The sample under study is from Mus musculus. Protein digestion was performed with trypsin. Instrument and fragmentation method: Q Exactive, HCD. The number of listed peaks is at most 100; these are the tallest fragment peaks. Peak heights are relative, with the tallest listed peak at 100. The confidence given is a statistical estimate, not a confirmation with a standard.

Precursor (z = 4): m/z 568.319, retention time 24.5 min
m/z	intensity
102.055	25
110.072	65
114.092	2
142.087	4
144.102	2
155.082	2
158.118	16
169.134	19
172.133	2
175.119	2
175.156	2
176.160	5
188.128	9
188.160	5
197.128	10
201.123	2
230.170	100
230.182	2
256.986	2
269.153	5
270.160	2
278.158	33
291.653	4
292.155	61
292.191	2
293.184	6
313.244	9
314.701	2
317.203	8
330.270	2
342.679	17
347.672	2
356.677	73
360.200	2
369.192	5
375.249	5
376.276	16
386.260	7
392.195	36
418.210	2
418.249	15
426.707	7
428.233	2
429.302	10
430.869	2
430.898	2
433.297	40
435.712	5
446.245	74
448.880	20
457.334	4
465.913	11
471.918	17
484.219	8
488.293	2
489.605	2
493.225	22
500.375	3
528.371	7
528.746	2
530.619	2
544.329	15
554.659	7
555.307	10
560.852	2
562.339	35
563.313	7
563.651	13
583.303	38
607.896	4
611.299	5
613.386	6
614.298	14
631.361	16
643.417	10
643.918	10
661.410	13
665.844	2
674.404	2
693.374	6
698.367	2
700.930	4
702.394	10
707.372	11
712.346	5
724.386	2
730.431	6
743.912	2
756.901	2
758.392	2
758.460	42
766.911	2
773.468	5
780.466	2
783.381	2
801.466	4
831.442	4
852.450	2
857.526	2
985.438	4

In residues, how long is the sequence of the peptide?
The peptide has 15 residues.

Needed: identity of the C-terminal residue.
That is lysine (K).

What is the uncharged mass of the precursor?
By the relation M = (m/z − 1.00728) × 4, M is 2269.247 Da.

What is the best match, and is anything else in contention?
1) (+229.16)-SEHEASDAK(+229.16)VPVEGK(+229.16) (0.99)

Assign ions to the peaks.
102.06 -> imm. E | 110.07 -> imm. H | 169.13 -> internal-VP-CO | 197.13 -> internal-VP | 230.17 -> whole tag | 292.16 -> b3(2+) | 317.20 -> b1 | 347.67 -> b4-H2O(2+) | 356.68 -> b4(2+) | 376.28 -> y1 | 392.20 -> b5(2+) | 418.25 -> a2 | 426.71 -> b6-H2O(2+) | 428.23 -> b2-H2O | 429.30 -> internal-AK(+229.16) | 433.30 -> y2 | 435.71 -> b6(2+) | 446.25 -> b2 | 457.33 -> internal-K(+229.16)V | 471.92 -> b9(3+) | 484.22 -> b7-H2O(2+) | 493.23 -> b7(2+) | 528.37 -> internal-AK(+229.16)V | 528.75 -> b8(2+) | 544.33 -> y3-H2O | 555.31 -> a3 | 562.34 -> y3 | 583.30 -> b3 | 607.90 -> y7(2+) | 631.36 -> internal-SDAK(+229.16) | 643.42 -> y8(2+) | 643.92 -> y8(2+) M+1 | 661.41 -> y4 | 698.37 -> b9-H2O(2+) | 700.93 -> y9(2+) | 707.37 -> b9(2+) | 712.35 -> b4 | 756.90 -> b10(2+) | 758.46 -> y5 | 783.38 -> b5 | 857.53 -> y6 | 985.44 -> b7

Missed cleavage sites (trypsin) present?
1 missed: after K9.

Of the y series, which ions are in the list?
y1, y2, y3, y4, y5, y6, y7, y8 and y9.